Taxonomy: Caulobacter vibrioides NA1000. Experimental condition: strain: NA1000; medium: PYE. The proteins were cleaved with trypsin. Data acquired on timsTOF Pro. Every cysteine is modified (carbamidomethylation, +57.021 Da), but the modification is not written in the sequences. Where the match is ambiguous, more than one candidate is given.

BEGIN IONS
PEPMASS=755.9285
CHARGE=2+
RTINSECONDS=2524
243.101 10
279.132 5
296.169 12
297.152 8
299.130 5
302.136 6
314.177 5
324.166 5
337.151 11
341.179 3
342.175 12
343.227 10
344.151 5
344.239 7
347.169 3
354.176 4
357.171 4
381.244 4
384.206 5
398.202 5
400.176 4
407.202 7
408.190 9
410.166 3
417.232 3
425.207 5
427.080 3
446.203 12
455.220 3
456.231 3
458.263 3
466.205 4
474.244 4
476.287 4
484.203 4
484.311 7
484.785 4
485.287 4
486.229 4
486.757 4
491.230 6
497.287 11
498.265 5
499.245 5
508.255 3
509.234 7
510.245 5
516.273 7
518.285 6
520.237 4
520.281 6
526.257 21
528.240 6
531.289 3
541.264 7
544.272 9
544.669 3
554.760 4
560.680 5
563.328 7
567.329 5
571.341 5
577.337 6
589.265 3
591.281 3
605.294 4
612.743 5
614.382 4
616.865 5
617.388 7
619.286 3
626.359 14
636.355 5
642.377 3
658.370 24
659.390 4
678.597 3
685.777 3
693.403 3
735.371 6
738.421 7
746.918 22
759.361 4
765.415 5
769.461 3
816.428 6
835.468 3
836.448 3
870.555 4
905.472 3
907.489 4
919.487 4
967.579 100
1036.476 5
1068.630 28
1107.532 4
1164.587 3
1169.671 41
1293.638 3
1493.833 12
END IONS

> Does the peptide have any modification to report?
None.

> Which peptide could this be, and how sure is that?
ANGVTTPLVSIDPVK
P(correct): 99%

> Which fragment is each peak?
343.227 is y3 | 458.263 is y4 | 571.341 is y5 | 658.370 is y6 | 967.579 is y9 | 1068.630 is y10 | 1169.671 is y11 | 342.175 is b4 | 544.272 is b6 | 626.359 is y12-NH3 2+ | 324.166 is b4-H2O | 425.207 is b5-H2O | 526.257 is b6-H2O | 835.468 is b9-H2O | 836.448 is b9-NH3 | 516.273 is a6 | 746.918 is prec-H2O 2+
Likely also present: FASVDSGLFGAAVDR (2+, m/z 756.38): 520.237 is b5 | 531.289 is y5 | 735.371 is y7 | 1107.532 is y11 | 1293.638 is y13